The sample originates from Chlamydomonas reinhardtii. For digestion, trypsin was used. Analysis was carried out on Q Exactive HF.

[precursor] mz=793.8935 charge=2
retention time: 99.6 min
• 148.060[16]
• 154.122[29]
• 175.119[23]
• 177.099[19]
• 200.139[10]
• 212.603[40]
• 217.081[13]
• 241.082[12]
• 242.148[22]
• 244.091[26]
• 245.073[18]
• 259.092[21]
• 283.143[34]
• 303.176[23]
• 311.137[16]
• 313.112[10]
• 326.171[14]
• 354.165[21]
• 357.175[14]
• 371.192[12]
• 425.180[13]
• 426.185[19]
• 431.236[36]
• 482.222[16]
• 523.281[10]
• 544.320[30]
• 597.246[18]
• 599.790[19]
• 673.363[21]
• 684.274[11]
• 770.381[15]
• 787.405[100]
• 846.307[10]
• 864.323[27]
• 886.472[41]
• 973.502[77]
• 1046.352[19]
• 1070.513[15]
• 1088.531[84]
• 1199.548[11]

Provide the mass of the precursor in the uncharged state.
Taking the proton mass 1.00728 off the m/z and then multiplying by 2 gives 1585.772 Da.

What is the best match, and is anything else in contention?
QEIQDSVNELQQR
Match probability: 0.99

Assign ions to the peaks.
[(175.119, "y1"), (241.082, "b2-17"), (242.148, "internal IQ"), (244.091, "internal QD"), (303.176, "y2"), (354.165, "b3-17"), (357.175, "internal IQD"), (371.192, "b3"), (431.236, "y3"), (482.222, "b4-17"), (544.320, "y4"), (597.246, "b5-17"), (599.790, "y10-18^2"), (673.363, "y5"), (770.381, "y6-17"), (787.405, "y6"), (886.472, "y7"), (973.502, "y8"), (1070.513, "y9-18"), (1088.531, "y9")]

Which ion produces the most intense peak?
The annotation at m/z 787.405 is y6, which stands for the last 6 residues (NELQQR), charge 1+.

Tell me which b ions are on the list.
b3.

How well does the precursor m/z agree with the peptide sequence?
Theoretical m/z 793.8921; mass error +1.8 ppm.